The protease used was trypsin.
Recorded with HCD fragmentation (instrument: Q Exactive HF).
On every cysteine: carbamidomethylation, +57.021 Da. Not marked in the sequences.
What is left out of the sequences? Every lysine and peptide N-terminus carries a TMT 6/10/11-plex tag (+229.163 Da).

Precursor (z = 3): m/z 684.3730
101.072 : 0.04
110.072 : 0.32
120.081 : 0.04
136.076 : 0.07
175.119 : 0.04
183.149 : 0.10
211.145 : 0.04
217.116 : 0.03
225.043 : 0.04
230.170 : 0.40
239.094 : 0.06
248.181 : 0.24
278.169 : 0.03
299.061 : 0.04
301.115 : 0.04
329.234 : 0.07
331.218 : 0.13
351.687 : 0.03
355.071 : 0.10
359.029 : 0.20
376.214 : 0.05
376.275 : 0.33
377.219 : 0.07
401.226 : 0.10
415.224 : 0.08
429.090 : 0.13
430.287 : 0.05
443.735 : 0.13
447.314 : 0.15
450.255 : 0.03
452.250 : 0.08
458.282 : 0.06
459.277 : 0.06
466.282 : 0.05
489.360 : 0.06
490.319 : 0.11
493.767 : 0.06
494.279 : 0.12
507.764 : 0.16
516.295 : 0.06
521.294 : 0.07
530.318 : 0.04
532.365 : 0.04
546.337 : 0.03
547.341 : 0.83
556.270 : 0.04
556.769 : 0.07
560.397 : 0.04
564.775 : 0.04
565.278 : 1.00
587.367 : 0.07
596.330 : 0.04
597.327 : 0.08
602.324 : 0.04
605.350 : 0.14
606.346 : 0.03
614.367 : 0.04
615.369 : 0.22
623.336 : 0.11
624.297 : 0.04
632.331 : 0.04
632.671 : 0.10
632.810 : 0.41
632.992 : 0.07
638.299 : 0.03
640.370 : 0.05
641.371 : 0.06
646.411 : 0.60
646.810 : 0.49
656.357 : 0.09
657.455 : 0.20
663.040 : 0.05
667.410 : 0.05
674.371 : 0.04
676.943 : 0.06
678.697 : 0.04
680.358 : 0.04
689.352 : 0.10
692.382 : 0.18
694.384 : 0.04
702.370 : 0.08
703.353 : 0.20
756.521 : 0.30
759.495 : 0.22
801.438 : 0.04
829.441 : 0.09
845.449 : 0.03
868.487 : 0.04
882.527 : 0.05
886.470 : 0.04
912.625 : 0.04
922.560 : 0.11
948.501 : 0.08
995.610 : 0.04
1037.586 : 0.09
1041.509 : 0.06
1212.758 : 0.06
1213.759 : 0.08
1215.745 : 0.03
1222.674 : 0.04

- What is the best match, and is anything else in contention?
  VFESHGQDYLVGNK [confident, 98%]

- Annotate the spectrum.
  101.07 -> immonium Q, 110.07 -> immonium H, 120.08 -> immonium F, 136.08 -> immonium Y, 230.17 -> tag ion, 301.12 -> int(GQD), 376.28 -> y1, 415.22 -> b5^2, 443.74 -> b6^2, 490.32 -> y2, 507.76 -> b7^2, 530.32 -> y3-NH3, 547.34 -> y3, 556.27 -> b8-H2O^2, 556.77 -> b8-NH3^2, 565.28 -> b8^2, 605.35 -> b3, 638.30 -> b9-NH3^2, 646.41 -> y4, 646.81 -> b9^2, 674.37 -> b4-H2O, 678.70 -> parent-NH3^3, 692.38 -> b4, 703.35 -> b10^2, 759.50 -> y5, 829.44 -> b5, 886.47 -> b6, 922.56 -> y6, 1037.59 -> y7, 1222.67 -> y9